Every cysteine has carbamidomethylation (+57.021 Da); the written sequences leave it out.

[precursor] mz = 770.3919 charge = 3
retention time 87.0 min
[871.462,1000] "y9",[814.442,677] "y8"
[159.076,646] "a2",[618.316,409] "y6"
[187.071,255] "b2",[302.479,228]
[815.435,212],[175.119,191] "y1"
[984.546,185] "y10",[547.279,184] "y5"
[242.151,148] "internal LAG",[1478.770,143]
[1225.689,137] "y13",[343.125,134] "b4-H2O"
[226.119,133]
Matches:
1. DASSMLAGVDHGALLGPVASGVER (0.90)
Theoretical neutral mass: 2308.1481 Da; Share of listed intensity explained: 85%; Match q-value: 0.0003; Precursor neutral mass: 2308.154 Da; Order taken from the database: D1-A2, S3-H11, G12-L14, P17-V18, S20-E23

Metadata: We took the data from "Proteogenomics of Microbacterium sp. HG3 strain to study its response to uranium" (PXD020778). Origin (species): Microbacterium sp. Protein digestion was performed with trypsin. Which instrument? Q Exactive HF.